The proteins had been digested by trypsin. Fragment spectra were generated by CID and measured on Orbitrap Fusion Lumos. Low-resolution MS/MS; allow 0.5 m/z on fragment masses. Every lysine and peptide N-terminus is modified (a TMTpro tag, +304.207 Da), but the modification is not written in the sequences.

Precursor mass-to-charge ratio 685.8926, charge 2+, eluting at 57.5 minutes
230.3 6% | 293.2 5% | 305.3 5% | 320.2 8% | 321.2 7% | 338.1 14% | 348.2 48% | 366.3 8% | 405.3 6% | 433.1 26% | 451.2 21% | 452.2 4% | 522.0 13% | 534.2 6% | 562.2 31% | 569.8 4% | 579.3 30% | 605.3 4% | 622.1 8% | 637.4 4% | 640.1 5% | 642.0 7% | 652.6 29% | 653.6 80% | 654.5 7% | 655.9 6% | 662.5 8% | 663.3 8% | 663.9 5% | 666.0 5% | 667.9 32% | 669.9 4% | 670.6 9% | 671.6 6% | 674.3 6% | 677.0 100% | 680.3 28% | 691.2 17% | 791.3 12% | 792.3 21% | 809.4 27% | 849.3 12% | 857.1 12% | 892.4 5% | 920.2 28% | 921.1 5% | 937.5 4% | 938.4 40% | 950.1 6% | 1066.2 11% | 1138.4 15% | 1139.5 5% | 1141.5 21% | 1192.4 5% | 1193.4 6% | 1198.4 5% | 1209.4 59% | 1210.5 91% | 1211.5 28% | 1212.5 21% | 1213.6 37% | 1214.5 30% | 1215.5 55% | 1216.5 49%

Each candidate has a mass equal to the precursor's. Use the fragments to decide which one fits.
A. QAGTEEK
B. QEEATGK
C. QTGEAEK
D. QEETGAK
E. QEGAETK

Choice D (QEETGAK).

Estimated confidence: 99%
Peak annotations: 451.2 y1, 579.3 y3, 680.3 y4, 809.4 y5, 938.4 y6, 433.1 b1, 562.2 b2, 691.2 b3, 792.3 b4, 849.3 b5, 920.2 b6, 791.3 y5-H2O, 674.3 b3-NH3, 534.2 a2, 892.4 a6, 677.0 precursor-H2O^2, 452.2 y1 13C, 921.1 b6 13C